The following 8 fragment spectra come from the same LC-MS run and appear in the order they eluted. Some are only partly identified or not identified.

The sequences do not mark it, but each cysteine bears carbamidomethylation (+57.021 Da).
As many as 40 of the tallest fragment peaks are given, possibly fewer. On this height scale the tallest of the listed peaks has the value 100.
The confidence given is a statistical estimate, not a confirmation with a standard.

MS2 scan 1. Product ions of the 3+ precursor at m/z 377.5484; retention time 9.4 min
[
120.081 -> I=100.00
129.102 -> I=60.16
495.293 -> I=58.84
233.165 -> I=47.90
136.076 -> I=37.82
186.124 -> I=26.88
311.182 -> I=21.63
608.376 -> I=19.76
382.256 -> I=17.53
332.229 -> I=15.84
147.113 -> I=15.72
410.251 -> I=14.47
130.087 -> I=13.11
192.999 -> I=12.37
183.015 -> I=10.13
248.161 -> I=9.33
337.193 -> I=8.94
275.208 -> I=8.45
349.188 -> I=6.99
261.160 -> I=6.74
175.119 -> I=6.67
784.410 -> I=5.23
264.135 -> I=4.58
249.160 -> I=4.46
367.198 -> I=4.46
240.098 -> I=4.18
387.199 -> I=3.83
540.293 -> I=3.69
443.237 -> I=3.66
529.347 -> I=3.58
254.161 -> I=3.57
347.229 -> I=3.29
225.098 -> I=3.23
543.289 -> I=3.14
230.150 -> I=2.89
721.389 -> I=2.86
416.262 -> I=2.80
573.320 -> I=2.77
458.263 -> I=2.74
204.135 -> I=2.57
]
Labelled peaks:
y1	147.113
y2	248.161
y3	347.229
y6	721.389
b2	254.161
b3	311.182
b4	410.251
b5	573.320
b7	784.410
y1-H2O	129.102
y1-NH3	130.087
y2-H2O	230.150
y4-NH3	458.263
a4	382.256
imm(Y)	136.076
Shortlist:
  RPGVYT[-18.0106]QVTK (strong)
Precursor mass error: -0.9 ppm | Stretches of unproven order: R1-P2, T6-Q7

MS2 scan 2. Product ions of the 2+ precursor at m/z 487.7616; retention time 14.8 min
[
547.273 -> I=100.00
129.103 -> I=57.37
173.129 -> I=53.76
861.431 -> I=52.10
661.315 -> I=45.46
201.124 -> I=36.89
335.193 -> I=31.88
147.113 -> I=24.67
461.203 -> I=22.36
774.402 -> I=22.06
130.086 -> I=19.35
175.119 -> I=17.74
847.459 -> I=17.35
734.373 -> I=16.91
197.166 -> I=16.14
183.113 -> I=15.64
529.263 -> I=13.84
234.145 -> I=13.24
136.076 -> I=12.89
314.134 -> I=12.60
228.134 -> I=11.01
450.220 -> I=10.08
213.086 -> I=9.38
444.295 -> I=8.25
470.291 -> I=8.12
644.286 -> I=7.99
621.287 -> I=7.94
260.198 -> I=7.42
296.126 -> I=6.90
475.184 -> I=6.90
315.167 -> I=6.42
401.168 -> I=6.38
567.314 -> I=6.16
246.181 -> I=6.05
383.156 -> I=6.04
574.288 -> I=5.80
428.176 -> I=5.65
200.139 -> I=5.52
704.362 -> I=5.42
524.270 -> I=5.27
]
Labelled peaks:
y1	147.113
y2	234.145
y5	574.288
y6	661.315
y7	774.402
y8	861.431
b2	201.124
y1-H2O	129.103
y1-NH3	130.086
y4-H2O	428.176
y6-NH3	644.286
b2-H2O	183.113
a2	173.129
Shortlist:
  LSISKN[-17.0265]DSK (weak)

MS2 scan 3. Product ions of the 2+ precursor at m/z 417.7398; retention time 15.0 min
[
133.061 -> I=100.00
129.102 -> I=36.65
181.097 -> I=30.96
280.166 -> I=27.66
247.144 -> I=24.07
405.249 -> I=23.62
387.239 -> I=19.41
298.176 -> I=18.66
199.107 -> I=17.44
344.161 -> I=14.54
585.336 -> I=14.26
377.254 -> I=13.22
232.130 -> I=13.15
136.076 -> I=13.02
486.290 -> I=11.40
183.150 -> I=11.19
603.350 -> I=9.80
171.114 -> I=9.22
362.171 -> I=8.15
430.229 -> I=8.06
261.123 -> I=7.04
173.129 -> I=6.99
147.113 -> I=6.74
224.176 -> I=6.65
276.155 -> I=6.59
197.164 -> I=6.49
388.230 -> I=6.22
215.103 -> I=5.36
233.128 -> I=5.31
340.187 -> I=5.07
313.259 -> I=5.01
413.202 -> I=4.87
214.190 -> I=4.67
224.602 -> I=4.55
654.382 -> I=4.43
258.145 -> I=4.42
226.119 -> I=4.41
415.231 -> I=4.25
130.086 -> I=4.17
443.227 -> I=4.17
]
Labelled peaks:
y1	133.061
y2	232.130
y4	430.229
b3	405.249
b5	603.350
y2-NH3	215.103
y4-NH3	413.202
b2-H2O	224.176
b3-H2O	387.239
b5-H2O	585.336
a2	214.190
a3	377.254
int PT-CO	171.114
int PT-H2O	181.097
int PT	199.107
int YP-CO	233.128
int YP	261.123
int PTV-H2O	280.166
int PTV	298.176
int YPT-H2O	344.161
int YPT	362.171
imm(Y)	136.076
Shortlist:
  KIYPTVN (strong)
Precursor mass error: +0.4 ppm | Peptide ends: one end was not made by the enzyme | Stretches of unproven order: K1-Y3, P4-T5

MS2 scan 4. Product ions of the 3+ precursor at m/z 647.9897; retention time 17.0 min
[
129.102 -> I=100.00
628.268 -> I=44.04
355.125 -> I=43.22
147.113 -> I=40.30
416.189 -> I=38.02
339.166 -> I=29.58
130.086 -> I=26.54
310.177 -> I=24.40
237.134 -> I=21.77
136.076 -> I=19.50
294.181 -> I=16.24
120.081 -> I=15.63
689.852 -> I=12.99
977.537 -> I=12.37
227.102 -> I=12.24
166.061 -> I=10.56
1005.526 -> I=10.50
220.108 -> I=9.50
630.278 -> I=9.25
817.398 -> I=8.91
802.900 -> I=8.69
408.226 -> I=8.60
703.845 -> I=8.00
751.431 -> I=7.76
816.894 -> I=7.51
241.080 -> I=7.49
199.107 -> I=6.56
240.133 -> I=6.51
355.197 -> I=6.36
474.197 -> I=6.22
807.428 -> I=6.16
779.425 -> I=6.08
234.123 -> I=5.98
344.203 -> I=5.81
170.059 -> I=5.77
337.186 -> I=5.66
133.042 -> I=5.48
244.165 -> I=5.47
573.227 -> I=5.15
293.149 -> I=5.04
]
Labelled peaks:
y2	310.177
b4	416.189
b6	628.268
b13^2+	703.845
b15^2+	816.894
y2-NH3	293.149
int PEK-H2O	337.186
int PEK	355.197
imm(F)	120.081
imm(Y)	136.076
b15^2+ isotope	817.398
Shortlist:
  SGRDPN[+0.9840]HFRPAGLPEKY (moderate)

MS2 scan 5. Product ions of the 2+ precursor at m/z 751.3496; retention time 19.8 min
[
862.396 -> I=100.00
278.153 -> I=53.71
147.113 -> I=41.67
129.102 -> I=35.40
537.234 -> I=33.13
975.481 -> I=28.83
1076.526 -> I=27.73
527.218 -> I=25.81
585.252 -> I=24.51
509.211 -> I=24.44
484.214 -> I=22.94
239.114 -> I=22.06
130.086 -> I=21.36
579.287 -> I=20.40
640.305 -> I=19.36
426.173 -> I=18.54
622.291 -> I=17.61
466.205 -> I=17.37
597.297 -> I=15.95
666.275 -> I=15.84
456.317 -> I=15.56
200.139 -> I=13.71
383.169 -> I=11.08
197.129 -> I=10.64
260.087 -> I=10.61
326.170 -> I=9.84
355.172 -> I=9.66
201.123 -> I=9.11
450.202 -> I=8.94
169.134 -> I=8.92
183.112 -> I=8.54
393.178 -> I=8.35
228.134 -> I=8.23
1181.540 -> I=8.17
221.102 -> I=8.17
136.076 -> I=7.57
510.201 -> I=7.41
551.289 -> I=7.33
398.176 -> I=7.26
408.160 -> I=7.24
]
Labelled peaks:
y1	147.113
y2	278.153
y3	393.178
y4	450.202
y5	537.234
y6	666.275
y8	862.396
y9	975.481
y10	1076.526
b4	426.173
b5	527.218
b6	640.305
y1-H2O	129.102
y1-NH3	130.086
b4-H2O	408.160
b5-H2O	509.211
b6-H2O	622.291
a4	398.176
int PV-CO	169.134
int PV	197.129
int TH-H2O	221.102
int TH	239.114
int SGD	260.087
int PVE	326.170
int PVESGD	585.252
Shortlist:
  [+43.0058]-SGTHTLPVESGDMK (strong)
Precursor mass error: -2.1 ppm | Stretches of unproven order: S1-H4, P7-V8

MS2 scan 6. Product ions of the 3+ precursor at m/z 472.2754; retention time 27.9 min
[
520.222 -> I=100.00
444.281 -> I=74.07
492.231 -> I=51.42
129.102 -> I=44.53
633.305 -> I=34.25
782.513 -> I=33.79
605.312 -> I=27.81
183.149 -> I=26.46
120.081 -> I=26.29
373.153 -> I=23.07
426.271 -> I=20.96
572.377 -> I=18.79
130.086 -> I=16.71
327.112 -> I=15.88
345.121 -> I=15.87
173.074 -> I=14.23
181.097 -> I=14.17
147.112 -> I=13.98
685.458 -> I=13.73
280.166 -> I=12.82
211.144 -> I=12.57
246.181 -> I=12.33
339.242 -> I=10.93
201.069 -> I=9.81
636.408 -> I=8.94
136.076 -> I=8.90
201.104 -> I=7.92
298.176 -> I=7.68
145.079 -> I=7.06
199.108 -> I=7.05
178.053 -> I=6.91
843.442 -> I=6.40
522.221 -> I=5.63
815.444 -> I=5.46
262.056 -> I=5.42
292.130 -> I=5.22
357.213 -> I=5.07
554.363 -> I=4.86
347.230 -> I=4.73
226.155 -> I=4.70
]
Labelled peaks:
y1	147.112
y2	246.181
y3	347.230
y4	444.281
y5	572.377
y6	685.458
y7	782.513
b4	373.153
b5	520.222
b6	633.305
b8	843.442
y1-H2O	129.102
y1-NH3	130.086
y4-H2O	426.271
y5-H2O	554.363
a5	492.231
a6	605.312
a8	815.444
int PT-H2O	181.097
int IP-CO	183.149
int PT	199.108
int IP	211.144
int KP	226.155
int PTV-H2O	280.166
int PTV	298.176
int PLKPTV	636.408
imm(F)	120.081
Shortlist:
  M[+15.9949]VS[-18.0106]GFIPLKPTVK (moderate)

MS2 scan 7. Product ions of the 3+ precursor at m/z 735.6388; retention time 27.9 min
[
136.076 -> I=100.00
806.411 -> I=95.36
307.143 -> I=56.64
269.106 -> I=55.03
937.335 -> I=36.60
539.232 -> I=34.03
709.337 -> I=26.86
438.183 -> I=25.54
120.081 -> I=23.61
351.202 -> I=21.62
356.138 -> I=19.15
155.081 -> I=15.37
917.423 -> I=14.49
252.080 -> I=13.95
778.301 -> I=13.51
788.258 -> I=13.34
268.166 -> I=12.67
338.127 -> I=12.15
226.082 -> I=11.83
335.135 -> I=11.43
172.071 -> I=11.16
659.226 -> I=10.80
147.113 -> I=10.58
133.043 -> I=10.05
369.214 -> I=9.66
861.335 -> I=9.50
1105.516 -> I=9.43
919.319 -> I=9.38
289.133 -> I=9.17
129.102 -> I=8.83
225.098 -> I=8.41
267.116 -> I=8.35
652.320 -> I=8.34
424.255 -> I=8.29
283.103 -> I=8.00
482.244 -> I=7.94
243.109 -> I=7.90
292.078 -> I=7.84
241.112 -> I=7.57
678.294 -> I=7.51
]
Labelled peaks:
y1	147.113
y2	307.143
y3	438.183
y4	539.232
y5	652.320
y6	709.337
y10	1105.516
b2	269.106
b3	356.138
b6	659.226
b8	937.335
y1-H2O	129.102
y2-H2O	289.133
y8-NH3	917.423
b3-H2O	338.127
b8-H2O	919.319
a2	241.112
int PG	155.081
int GN	172.071
int HS	225.098
int NQ	243.109
int PGL	268.166
int MC	292.078
int YGN	335.135
int PGLT	369.214
imm(F)	120.081
imm(C(cam))	133.043
imm(Y)	136.076
Shortlist:
  MHSMN[+0.9840]GFMYGNQPGLTMCK (strong)
Precursor mass error: -1.6 ppm | Stretches of unproven order: M1-H2, M4-G6, F7-M8, G10-P13

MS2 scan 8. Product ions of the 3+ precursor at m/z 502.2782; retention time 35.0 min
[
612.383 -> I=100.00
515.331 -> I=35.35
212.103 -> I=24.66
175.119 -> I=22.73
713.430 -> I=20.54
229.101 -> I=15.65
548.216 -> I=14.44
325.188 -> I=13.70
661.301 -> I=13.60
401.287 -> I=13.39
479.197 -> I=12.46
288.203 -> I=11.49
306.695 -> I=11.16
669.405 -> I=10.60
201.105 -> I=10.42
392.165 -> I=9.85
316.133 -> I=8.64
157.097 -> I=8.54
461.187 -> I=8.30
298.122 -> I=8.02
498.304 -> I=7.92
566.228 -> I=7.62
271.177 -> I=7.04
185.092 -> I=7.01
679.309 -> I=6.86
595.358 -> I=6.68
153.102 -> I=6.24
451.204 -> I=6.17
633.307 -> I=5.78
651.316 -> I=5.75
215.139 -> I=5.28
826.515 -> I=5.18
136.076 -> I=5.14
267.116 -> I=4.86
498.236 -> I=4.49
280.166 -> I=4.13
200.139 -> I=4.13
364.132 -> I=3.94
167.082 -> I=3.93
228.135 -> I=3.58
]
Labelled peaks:
y1	175.119
y2	288.203
y3	401.287
y4	515.331
y5	612.383
y5^2+	306.695
y6	713.430
y7	826.515
b2	185.092
b3	316.133
b4	479.197
b5	566.228
b6	679.309
y2-NH3	271.177
y4-NH3	498.304
b2-H2O	167.082
b3-H2O	298.122
b4-H2O	461.187
b5-H2O	548.216
b6-H2O	661.301
a2	157.097
a4	451.204
a6	651.316
int NI-CO	200.139
int PM-CO	201.105
int PN	212.103
int IT	215.139
int NI	228.135
int PM	229.101
int PNI	325.188
int PMY	392.165
imm(Y)	136.076
Shortlist:
  SPMYSIITPNILR (very strong)
Precursor mass error: +0.6 ppm | Peptide ends: one end was not made by the enzyme | Stretches of unproven order: S1-P2

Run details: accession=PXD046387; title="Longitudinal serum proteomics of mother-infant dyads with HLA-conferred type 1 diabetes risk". Organism(s): Homo sapiens. Serum diluted in 8 M urea, reduced (DTT), alkylated (IAA), trypsin digested, SepPak desalted; 500 ng on EASY-nLC 1200 with 40 cm C18 column, Q Exactive HF, data-dependent top-15 HCD. Recorded for this sample: material: serum; clinical group: HLA-conferred type 1 diabetes risk; time: time of delivery. Digestion was done with trypsin. Run on Q Exactive HF, fragmented with HCD.